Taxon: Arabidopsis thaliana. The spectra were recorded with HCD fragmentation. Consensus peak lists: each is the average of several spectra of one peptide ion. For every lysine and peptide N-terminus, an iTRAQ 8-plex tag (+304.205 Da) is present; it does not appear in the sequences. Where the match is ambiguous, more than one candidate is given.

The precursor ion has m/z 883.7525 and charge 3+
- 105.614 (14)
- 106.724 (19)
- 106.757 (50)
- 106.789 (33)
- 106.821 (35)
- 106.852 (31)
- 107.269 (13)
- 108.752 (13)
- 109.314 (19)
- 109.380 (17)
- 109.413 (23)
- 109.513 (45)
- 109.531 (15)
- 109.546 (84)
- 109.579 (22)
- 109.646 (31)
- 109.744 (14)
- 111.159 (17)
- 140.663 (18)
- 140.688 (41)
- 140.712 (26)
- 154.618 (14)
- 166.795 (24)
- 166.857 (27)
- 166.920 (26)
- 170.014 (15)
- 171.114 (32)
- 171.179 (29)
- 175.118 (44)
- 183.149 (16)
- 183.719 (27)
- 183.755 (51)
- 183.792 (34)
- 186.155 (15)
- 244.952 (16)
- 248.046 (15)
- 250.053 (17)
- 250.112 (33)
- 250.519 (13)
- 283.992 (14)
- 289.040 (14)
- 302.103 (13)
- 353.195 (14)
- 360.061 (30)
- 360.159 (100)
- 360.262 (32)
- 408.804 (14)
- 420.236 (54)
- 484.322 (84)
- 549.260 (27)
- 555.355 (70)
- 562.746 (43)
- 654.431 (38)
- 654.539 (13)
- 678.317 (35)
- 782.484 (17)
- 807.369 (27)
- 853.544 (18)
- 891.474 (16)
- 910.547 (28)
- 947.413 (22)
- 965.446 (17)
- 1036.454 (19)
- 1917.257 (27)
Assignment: DEEETGANEDEDTGAQVAPIVR [0.99]
Mods: only the fixed ones
Bond coverage: 13 of 21
Taxon: Arabidopsis thaliana
Stretches of unproven order: T5-G6, N8-T13, P19-V21
Ions assigned:
- 175.118: y1
- 420.236: b1
- 484.322: y4
- 549.260: b2
- 555.355: y5
- 654.431: y6
- 678.317: b3
- 782.484: y7
- 807.369: b4
- 853.544: y8
- 910.547: y9
- 947.413: b6-H2O
- 965.446: b6
- 1036.454: b7